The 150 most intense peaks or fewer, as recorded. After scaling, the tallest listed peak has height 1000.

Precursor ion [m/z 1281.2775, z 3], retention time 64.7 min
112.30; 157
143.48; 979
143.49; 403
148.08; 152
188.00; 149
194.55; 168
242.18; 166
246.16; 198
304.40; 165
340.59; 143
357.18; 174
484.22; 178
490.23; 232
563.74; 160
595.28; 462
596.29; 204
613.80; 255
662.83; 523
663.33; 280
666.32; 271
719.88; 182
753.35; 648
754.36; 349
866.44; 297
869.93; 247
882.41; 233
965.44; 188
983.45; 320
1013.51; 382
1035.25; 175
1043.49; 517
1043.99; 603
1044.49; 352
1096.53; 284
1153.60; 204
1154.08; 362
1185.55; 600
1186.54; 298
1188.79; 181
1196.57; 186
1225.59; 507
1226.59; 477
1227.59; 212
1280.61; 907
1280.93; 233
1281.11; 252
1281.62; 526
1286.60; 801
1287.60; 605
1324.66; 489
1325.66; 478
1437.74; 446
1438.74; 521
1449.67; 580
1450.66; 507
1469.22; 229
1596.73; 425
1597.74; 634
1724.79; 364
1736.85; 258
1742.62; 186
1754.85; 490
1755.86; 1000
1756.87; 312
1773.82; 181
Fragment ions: y2 at 246.16; int(PTYQ) at 490.23; y5 at 595.28; y5 isotope at 596.29; b12++ at 662.83; b12++ isotope at 663.33; y6 at 666.32; y7 at 753.35; y7 isotope at 754.36; y8 at 866.44; b8 at 882.41; b9-H2O at 965.44; b9 at 983.45; y9 at 1013.51; y18++ at 1043.49; y18++ isotope at 1043.99; y18++ 2nd isotope at 1044.49; y11 at 1185.55; b11 at 1225.59; b11 isotope at 1226.59; b11 2nd isotope at 1227.59; precursor+++ at 1280.61; y12 at 1286.60; y12 isotope at 1287.60; b12 at 1324.66; b12 isotope at 1325.66; b13 at 1437.74; b13 isotope at 1438.74; y13 at 1449.67; y13 isotope at 1450.66; y14 at 1596.73; y14 isotope at 1597.74; y15 at 1724.79; b16-H2O at 1736.85; b16 at 1754.85; b16 isotope at 1755.86; b16 2nd isotope at 1756.87
Rank 1: AFHPDSNITLEVLSTEPTYQFYTGDFLSAGYEAR isolated at M+2 - 99%
PTMs: none
Molecular formula: C175H251N41O57
Backbone bonds with an ion: 17 of 33
Stretches of unproven order: A1-I8, L10-E11, S14-E16, P17-Y19, G24-D25, G30-E32, A33-R34

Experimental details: Protein digestion was performed with trypsin. Acquisition instrument: Orbitrap Ascend.